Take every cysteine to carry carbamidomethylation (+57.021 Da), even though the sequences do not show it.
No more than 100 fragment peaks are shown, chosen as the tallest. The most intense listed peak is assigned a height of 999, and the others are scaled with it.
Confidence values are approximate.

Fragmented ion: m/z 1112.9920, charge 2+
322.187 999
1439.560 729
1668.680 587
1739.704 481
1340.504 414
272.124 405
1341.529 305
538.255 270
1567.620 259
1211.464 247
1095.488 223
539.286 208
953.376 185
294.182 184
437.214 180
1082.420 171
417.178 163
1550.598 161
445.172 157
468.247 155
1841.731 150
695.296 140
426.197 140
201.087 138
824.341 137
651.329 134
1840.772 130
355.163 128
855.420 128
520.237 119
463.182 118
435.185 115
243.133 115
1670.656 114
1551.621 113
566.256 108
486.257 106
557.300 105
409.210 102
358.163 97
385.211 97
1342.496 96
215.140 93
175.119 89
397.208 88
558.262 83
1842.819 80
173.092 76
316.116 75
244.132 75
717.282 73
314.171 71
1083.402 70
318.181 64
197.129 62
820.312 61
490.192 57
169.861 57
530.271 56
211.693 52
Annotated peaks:
175.12,y1+ +R
322.19,y2+ +F
437.21,y3+ +D
566.26,y4+ +E
695.30,y5+ +E
824.34,y6+ +E
953.38,y7+ +E
1082.42,y8+ +E
1211.46,y9+ +E
1340.50,y10+ +E
1439.56,y11+ +V
1567.62,y12+ +Q
1668.68,y13+ +T
1739.70,y14+ +A
1840.77,y15+ +T
272.12,b3+ +AAE
385.21,b4+ +L
486.26,b5+ +T
557.30,b6+ +A
1550.60,y12-NH3+
468.25,b5-H2O+
539.29,b6-H2O+
244.13,a3+
173.09,int(TA)
197.13,int(LT-H2O)
201.09,int(AE)
215.14,int(LT)
243.13,int(EL)
314.17,int(AEL)
Match: AAELTATQVEEEEEEEDFR (prob. 99%)
Mods: none | Formula: C92H141N23O41 | Theoretical neutral mass: 2223.9655 Da | Error: +1.8 ppm | Backbone bonds with an ion: 16 of 18 | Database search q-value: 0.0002 | Protein match: WD repeat and HMG-box DNA-binding protein 1 (WDHD1, O75717) | Protein positions: 820-838 | Taxon: Homo sapiens | Neutral mass: 2223.969 Da

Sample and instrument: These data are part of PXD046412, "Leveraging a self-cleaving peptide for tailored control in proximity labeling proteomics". Source organism: Homo sapiens. Digestion protease: trypsin. Tandem mass spectra were obtained on Q Exactive HF. Multiply charged fragments may be listed at their singly charged m/z, since the data were charge-deconvoluted.